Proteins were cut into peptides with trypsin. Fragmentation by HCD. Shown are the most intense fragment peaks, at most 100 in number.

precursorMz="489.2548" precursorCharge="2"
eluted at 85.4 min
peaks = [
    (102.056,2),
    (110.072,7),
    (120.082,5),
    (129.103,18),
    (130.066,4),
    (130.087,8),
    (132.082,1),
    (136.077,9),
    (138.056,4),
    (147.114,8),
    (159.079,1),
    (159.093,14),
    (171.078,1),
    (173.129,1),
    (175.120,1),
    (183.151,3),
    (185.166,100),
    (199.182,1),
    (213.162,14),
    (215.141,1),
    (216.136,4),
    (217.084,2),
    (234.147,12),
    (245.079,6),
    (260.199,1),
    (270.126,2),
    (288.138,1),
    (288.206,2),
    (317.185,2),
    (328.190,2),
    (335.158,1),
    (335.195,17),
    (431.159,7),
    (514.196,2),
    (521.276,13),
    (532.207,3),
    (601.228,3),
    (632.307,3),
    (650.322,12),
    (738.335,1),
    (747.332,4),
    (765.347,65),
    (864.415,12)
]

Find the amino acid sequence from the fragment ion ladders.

The precursor ion at m/z 489.2548 carries charge 2+, so its neutral mass is 976.495 Da.

Start at 19.018 (water plus a proton) and follow the y series from the C-terminus:
y1 147.114: +128.096 = K
y2 234.147: +87.033 = S
y3 335.195: +101.048 = T
y4 521.276: +186.081 = W
y5 650.322: +129.046 = E
y6 765.347: +115.025 = D
y7 864.415: +99.068 = V
What is left from the last y ion to MH+: 113.09 = L/I

b series read N-terminus first; origin at a proton (1.007):
b2 213.162: +212.155 = a gap, perhaps L/I + V
b3 328.190: +115.028 = D

Result: LVDEWTSK, 976.487 Da (calculated). These steps cannot tell L from I.

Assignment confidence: 0.99
Matched peaks:
102.06: immonium E
129.10: y1-18
130.09: y1-17
147.11: y1
159.09: immonium W
185.17: a2
213.16: b2
216.14: y2-18
217.08: internal-DE-28
234.15: y2
245.08: internal-DE
270.13: internal-WT-18
288.14: internal-WT
317.19: y3-18
328.19: b3
335.20: y3
431.16: internal-DEW
521.28: y4
532.21: internal-DEWT
632.31: y5-18
650.32: y5
747.33: y6-18
765.35: y6
864.42: y7